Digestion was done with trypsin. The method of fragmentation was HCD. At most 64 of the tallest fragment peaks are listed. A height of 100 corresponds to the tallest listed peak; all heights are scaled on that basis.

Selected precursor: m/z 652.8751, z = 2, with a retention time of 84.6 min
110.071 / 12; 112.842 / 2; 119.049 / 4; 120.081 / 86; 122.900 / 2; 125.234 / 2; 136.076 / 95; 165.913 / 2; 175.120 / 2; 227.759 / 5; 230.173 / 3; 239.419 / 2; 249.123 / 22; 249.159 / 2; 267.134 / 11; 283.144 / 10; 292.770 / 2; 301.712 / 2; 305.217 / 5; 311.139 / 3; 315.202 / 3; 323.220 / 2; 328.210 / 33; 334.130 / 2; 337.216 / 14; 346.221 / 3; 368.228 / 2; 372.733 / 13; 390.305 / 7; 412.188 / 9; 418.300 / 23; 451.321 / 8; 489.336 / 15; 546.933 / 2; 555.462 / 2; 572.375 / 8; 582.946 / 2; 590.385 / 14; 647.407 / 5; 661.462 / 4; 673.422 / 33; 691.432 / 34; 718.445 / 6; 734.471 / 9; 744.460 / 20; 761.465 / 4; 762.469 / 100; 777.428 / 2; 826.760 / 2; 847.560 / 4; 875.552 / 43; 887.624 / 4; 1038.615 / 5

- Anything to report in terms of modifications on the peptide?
  Yes, the peptide carries a TMTpro tag on the N-terminus.

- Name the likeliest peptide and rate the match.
  (+304.21)-LATTALYFT
ID confidence: confident

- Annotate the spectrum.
  120.081 (imm(F)), 136.076 (imm(Y)), 249.123 (y2-H2O), 267.134 (y2), 283.144 (internal YF-CO), 305.217 (tag ion), 311.139 (internal YF), 390.305 (a1), 412.188 (y3-H2O), 418.300 (b1), 489.336 (b2), 572.375 (b3-H2O), 590.385 (b3), 673.422 (b4-H2O), 691.432 (b4), 734.471 (a5), 744.460 (b5-H2O), 762.469 (b5), 847.560 (a6), 875.552 (b6), 1038.615 (b7)

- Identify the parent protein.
  Heme oxygenase 2 (HMOX2, P30519), residues 69 to 77.

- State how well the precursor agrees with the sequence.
  Theory gives m/z 652.8747; the error is then +0.6 ppm.

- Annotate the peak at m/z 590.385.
  Peak m/z 590.385 -> b3: the first 3 residues (LAT), charge 1+.